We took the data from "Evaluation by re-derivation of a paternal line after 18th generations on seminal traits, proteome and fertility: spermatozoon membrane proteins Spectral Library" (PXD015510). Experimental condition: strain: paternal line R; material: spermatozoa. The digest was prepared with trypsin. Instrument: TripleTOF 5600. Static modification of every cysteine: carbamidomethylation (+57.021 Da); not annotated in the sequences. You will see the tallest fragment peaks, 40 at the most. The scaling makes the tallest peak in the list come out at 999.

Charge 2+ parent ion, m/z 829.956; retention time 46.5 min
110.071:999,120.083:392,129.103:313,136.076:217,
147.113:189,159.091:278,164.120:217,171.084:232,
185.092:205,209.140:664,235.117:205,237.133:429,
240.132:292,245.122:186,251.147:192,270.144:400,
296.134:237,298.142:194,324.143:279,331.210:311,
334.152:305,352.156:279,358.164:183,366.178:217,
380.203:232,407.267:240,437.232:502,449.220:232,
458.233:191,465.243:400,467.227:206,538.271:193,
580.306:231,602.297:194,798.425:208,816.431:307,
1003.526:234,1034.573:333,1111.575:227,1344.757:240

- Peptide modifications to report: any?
  None to report.

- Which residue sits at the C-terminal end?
  K, that is, lysine.

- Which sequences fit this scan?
  HVDIHTLWHLFLK [highly likely, 90%]

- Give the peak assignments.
  147.113,y_1
407.267,y_3
237.133,b_2
352.156,b_3
465.243,b_4
602.297,b_5
816.431,b_7
129.103,y_1-H2O
334.152,b_3-H2O
798.425,b_7-H2O
209.140,a_2
251.147,int. IH
324.143,int. WH
538.271,int. HTLW
110.071,Imm-H
120.083,Imm-F
159.091,Imm-W

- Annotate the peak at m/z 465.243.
  mz=465.243; ion=b_4; description=the first 4 residues (HVDI), charge 1+

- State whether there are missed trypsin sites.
  No.

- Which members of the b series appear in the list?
  b2, b3, b4, b5 and b7.

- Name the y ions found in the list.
  y1 and y3.